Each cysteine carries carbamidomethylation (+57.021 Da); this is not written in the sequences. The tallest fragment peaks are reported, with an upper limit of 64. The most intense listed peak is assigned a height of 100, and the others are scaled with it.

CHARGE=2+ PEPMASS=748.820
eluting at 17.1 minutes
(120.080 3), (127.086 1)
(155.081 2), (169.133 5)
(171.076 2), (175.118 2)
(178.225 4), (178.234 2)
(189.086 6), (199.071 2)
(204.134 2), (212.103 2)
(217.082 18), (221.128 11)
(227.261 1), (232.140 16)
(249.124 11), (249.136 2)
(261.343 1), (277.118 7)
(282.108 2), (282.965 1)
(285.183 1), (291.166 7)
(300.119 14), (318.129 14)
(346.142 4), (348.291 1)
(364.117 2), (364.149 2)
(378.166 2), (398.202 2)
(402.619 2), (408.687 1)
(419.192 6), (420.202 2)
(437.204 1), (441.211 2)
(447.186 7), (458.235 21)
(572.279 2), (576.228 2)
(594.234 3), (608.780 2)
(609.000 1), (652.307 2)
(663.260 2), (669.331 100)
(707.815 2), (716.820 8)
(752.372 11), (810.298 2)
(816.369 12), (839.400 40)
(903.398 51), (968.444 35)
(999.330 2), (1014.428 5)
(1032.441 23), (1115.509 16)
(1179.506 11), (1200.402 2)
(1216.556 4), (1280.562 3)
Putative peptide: TDTFESM[+15.9949]PNPEGR
Confidence: 99%
Not ruled out: -
Mods: oxidation on M7; Share of listed intensity explained: 89%; Cleavages seen: 10 of 12; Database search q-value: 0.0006; From protein: Receptor tyrosine-protein kinase erbB-2 (ERBB2, P04626); Organism: Homo sapiens; Peptide ends: one end was not made by the enzyme; Order not shown by the fragments: T1-D2, P10-E11
Fragment ions: 120.080: immonium F | 175.118: y1 | 189.086: a2 | 199.071: b2-H2O | 212.103: int(PN) | 217.082: b2 | 221.128: int(TF-CO) | 232.140: y2 | 249.124: int(TF) | 277.118: int(FE) | 300.119: b3-H2O | 318.129: b3 | 346.142: int(DTF-H2O) | 364.117: int(ESM[+15.9949]) | 364.149: int(DTF) | 378.166: int(TFE) | 408.687: y7++ | 441.211: y4-NH3 | 447.186: b4-H2O | 458.235: y4 | 572.279: y5 | 576.228: b5-H2O | 652.307: y6-NH3 | 663.260: b6-H2O | 669.331: y6 | 716.820: prec-CH4SO++ | 752.372: y7-CH4SO | 810.298: b7-H2O | 816.369: y7 | 839.400: y8-CH4SO | 903.398: y8 | 968.444: y9-CH4SO | 1014.428: y9-H2O | 1032.441: y9 | 1115.509: y10-CH4SO | 1179.506: y10 | 1216.556: y11-CH4SO | 1280.562: y11

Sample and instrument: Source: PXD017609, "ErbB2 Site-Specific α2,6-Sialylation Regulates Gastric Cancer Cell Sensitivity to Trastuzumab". Material from Homo sapiens was analysed. The digesting enzyme was trypsin. Mass spectrometer: Orbitrap Fusion. Fragmentation method: HCD.